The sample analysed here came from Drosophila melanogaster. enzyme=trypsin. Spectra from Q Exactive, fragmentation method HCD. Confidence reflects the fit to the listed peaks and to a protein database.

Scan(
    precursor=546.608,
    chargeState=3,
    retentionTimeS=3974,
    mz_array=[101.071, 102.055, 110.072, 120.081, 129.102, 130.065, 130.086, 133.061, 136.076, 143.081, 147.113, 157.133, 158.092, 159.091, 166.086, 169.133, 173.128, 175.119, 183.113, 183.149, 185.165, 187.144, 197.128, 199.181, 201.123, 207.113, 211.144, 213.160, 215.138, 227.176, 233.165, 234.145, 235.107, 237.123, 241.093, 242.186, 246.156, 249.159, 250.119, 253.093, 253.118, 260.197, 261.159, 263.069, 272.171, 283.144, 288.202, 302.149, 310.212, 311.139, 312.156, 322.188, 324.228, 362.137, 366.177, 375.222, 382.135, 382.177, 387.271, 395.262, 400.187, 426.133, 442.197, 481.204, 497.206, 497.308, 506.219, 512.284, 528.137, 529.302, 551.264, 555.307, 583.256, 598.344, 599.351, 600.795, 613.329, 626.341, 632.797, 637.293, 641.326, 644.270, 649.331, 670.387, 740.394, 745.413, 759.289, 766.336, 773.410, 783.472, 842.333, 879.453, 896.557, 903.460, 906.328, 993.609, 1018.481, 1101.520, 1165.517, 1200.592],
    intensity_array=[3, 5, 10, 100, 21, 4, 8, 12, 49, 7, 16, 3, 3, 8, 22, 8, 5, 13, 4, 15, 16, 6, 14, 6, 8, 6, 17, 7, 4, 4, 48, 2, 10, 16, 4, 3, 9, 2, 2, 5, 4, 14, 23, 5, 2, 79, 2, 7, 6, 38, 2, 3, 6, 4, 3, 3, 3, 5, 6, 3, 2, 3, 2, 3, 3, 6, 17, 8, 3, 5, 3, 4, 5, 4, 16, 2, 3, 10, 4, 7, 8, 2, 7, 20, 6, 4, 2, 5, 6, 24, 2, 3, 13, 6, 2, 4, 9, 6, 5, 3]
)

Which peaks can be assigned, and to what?
102.06 = imm(E), 110.07 = imm(H), 120.08 = imm(F), 129.10 = y1-H2O, 130.09 = y1-NH3, 136.08 = imm(Y), 147.11 = y1, 233.17 = a2, 242.19 = y2-H2O, 260.20 = y2, 261.16 = b2, 312.16 = y5-H2O++, 362.14 = internal VM[+15.9949]D, 366.18 = internal VEH, 375.22 = y3, 382.14 = internal EHD, 426.13 = internal M[+15.9949]DY, 481.20 = internal VEHD, 512.28 = y4, 551.26 = y9-CH4SO++, 583.26 = y9++, 600.80 = y10-CH4SO++, 632.80 = y10++, 641.33 = y5, 740.39 = y6, 903.46 = y7, 1018.48 = y8, 1101.52 = y9-CH4SO, 1165.52 = y9, 1200.59 = y10-CH4SO

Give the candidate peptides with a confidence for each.
IFIVM[+15.9949]DYVEHDLK (prob. 90%)

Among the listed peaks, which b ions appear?
b2.

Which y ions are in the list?
y1, y2, y3, y4, y5, y6, y7, y8, y9 and y10.

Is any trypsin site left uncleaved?
The peptide contains none.